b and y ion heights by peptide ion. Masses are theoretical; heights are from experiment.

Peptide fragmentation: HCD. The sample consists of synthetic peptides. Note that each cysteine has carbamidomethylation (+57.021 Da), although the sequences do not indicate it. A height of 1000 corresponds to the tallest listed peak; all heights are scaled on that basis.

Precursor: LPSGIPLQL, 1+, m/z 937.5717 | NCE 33
<peaks>
132.102; 8 [y1+]
211.144; 302 [b2+]
260.160; 490 [y2+]
298.176; 28 [b3+]
355.198; 873 [b4+]
373.245; 112 [y3+]
468.282; 377 [b5+]
470.297; 1000 [y4+]
565.334; 93 [b6+]
583.381; 27 [y5+]
640.403; 4 [y6+]
678.419; 56 [b7+]
727.435; 4 [y7+]
806.477; 42 [b8+]
824.488; 50 [y8+]
</peaks>

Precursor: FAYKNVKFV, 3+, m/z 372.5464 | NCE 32
<peaks>
118.086; 757 [y1+]
197.128; 128 [y3++]
219.113; 358 [b2+]
265.155; 1000 [y2+]
367.732; 296 [y6++]
393.250; 868 [y3+]
426.242; 220 [b7++]
449.263; 242 [y7++]
484.782; 125 [y8++]
492.318; 176 [y4+]
606.361; 336 [y5+]
624.314; 114 [b5+]
723.382; 63 [b6+]
734.456; 463 [y6+]
851.477; 37 [b7+]
897.519; 39 [y7+]
</peaks>

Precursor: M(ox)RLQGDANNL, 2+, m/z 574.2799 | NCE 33
<peaks>
132.102; 111 [y1+]
246.145; 174 [y2+]
304.144; 127 [b2+]
359.171; 353 [b6++]
394.690; 104 [b7++]
417.228; 195 [b3+]
451.711; 115 [b8++]
508.733; 103 [b9++]
545.286; 681 [b4+]
602.308; 193 [b5+]
717.335; 1000 [b6+]
788.372; 695 [b7+]
902.415; 724 [b8+]
1016.458; 183 [b9+]
</peaks>

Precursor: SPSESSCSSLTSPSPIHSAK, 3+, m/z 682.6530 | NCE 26
<peaks>
147.113; 22 [y1+]
185.092; 180 [b2+]
218.150; 17 [y2+]
272.124; 48 [b3+]
305.182; 64 [y3+]
326.692; 56 [y6++]
370.208; 14 [y7++]
401.167; 87 [b4+]
418.735; 540 [y8++]
442.241; 69 [y4+]
462.251; 261 [y9++]
488.199; 46 [b5+]
512.775; 128 [y10++]
569.317; 33 [y11++]
575.231; 16 [b6+]
652.378; 191 [y6+]
656.349; 40 [y13++]
735.261; 42 [b7+]
736.364; 41 [y14++]
739.410; 97 [y7+]
779.880; 77 [y15++]
822.293; 47 [b8+]
823.396; 207 [y16++]
836.462; 1000 [y8+]
871.388; 38 [b17++]
887.917; 93 [y17++]
909.325; 184 [b9+]
923.495; 368 [y9+]
931.433; 257 [y18++]
950.423; 21 [b19++]
1022.410; 161 [b10+]
1024.542; 265 [y10+]
1123.457; 41 [b11+]
1137.626; 23 [y11+]
1210.489; 47 [b12+]
</peaks>